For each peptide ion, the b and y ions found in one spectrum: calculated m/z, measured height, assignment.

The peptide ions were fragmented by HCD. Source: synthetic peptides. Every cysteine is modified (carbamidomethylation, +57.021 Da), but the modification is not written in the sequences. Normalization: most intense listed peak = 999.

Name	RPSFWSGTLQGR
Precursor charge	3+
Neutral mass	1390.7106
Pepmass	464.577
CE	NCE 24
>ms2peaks
175.12 ... 60 "y1"
232.14 ... 251 "y2"
254.16 ... 49 "b2"
287.67 ... 54 "y5(2+)"
337.67 ... 188 "b5(2+)"
360.20 ... 735 "y3"
473.28 ... 735 "y4"
488.26 ... 999 "b4"
574.33 ... 329 "y5"
631.35 ... 922 "y6"
674.34 ... 482 "b5"
718.38 ... 585 "y7"
761.37 ... 231 "b6"
818.39 ... 259 "b7"
919.44 ... 219 "b8"

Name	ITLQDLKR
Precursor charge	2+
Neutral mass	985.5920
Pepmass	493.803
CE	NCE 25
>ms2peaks
175.12 ... 181 "y1"
215.14 ... 685 "b2"
303.21 ... 45 "y2"
328.22 ... 12 "b3"
330.20 ... 51 "y5(2+)"
386.74 ... 744 "y6(2+)"
416.30 ... 89 "y3"
437.26 ... 999 "y7(2+)"
456.28 ... 28 "b4"
531.32 ... 277 "y4"
571.31 ... 41 "b5"
659.38 ... 448 "y5"
684.39 ... 13 "b6"
772.47 ... 504 "y6"
812.49 ... 6 "b7"
873.52 ... 276 "y7"

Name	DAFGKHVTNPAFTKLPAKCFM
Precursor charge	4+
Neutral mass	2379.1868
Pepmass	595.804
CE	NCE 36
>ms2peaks
150.06 ... 999 "y1"
187.07 ... 496 "b2"
297.13 ... 194 "y2"
328.66 ... 92 "b6(2+)"
334.14 ... 72 "b3"
377.17 ... 920 "y6(2+)"
380.19 ... 10 "b11(3+)"
391.16 ... 33 "b4"
428.72 ... 88 "b8(2+)"
433.72 ... 63 "y7(2+)"
457.16 ... 172 "y3"
470.91 ... 61 "y12(3+)"
485.74 ... 196 "b9(2+)"
497.76 ... 30 "y8(2+)"
519.26 ... 33 "b5"
534.27 ... 114 "b10(2+)"
548.29 ... 42 "y9(2+)"
569.79 ... 187 "b11(2+)"
585.25 ... 199 "y4"
621.32 ... 70 "y16(3+)"
621.82 ... 47 "y10(2+)"
643.32 ... 97 "b12(2+)"
656.29 ... 189 "y5"
683.03 ... 20 "y18(3+)"
693.84 ... 47 "b13(2+)"
695.36 ... 22 "b19(3+)"
705.87 ... 126 "y12(2+)"
732.05 ... 57 "y19(3+)"
753.34 ... 962 "y6"
757.89 ... 28 "b14(2+)"
762.89 ... 36 "y13(2+)"
813.41 ... 33 "y14(2+)"
814.43 ... 53 "b15(2+)"
856.43 ... 54 "b8"
866.43 ... 154 "y7"
931.48 ... 20 "y16(2+)"
970.47 ... 83 "b9"
994.52 ... 39 "y8"
995.52 ... 19 "y17(2+)"
1095.57 ... 34 "y9"
1138.56 ... 21 "b11"
1242.64 ... 16 "y10"

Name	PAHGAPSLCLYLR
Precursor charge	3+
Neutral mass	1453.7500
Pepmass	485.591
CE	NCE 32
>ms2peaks
169.10 ... 116 "b2"
175.12 ... 392 "y1"
288.20 ... 165 "y2"
309.65 ... 135 "b7(2+)"
362.69 ... 87 "y5(2+)"
434.21 ... 441 "b5"
451.27 ... 669 "y3"
564.35 ... 867 "y4"
618.30 ... 472 "b7"
724.38 ... 999 "y5"
731.38 ... 263 "b8"
837.47 ... 142 "y6"

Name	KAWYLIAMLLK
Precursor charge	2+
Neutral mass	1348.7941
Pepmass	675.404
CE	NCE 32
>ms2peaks
147.11 ... 822 "y1"
200.14 ... 505 "b2"
260.20 ... 724 "y2"
373.28 ... 293 "y3"
386.22 ... 246 "b3"
504.32 ... 336 "y4"
549.28 ... 164 "b4"
575.36 ... 417 "y5"
662.37 ... 151 "b5"
688.44 ... 496 "y6"
775.45 ... 144 "b6"
801.53 ... 691 "y7"
846.49 ... 484 "b7"
964.59 ... 754 "y8"
977.53 ... 617 "b8"
1090.61 ... 611 "b9"
1150.67 ... 999 "y9"
1221.71 ... 889 "y10"

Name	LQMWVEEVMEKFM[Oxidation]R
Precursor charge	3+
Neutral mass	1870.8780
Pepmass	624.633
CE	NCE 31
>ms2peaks
175.12 ... 90 "y1"
242.15 ... 999 "b2"
322.15 ... 24 "y2"
373.19 ... 111 "b3"
469.22 ... 126 "y3"
478.74 ... 60 "y7(2+)"
543.26 ... 78 "y8(2+)"
597.32 ... 124 "y4"
607.78 ... 260 "y9(2+)"
657.32 ... 445 "y10(2+)"
726.36 ... 179 "y5"
750.35 ... 398 "y11(2+)"
815.87 ... 679 "y12(2+)"
857.40 ... 308 "y6"
879.90 ... 72 "y13(2+)"
956.47 ... 168 "y7"
1085.51 ... 163 "y8"
1214.55 ... 338 "y9"
1313.62 ... 105 "y10"